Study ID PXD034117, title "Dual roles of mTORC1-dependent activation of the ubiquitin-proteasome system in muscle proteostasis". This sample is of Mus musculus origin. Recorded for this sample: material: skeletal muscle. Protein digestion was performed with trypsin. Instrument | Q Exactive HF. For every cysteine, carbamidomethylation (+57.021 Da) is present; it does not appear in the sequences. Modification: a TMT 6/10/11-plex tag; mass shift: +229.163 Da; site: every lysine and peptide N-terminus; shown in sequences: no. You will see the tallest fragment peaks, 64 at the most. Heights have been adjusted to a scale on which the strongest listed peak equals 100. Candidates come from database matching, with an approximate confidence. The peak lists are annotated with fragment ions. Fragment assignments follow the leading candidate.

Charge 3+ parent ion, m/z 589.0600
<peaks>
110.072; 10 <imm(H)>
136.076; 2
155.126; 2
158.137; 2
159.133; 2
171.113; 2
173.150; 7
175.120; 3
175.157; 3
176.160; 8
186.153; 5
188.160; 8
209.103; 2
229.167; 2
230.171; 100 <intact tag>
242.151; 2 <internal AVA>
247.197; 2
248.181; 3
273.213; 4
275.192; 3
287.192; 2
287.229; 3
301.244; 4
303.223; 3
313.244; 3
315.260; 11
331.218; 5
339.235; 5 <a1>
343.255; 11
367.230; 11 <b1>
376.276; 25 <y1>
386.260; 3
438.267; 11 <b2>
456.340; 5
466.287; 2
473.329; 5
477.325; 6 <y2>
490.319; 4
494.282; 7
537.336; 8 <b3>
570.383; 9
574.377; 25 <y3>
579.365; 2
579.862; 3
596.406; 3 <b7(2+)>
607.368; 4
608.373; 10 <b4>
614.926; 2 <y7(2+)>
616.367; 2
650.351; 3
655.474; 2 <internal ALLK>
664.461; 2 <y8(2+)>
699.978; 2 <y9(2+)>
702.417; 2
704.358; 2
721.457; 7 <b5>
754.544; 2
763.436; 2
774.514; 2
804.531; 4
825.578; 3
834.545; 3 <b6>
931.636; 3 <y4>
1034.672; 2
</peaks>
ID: HAVALLKPTK
Confidence: high, 90%
Modifications: only the fixed ones; Molecular formula: C74[13C]12H148N17[15N]3O18; Calculated monoisotopic mass: 1764.1594 Da; Intensity explained: 58%; Bond coverage: 9 of 9; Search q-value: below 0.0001; From protein: Ubiquinone biosynthesis monooxygenase COQ6, mitochondrial (Coq6, Q8R1S0)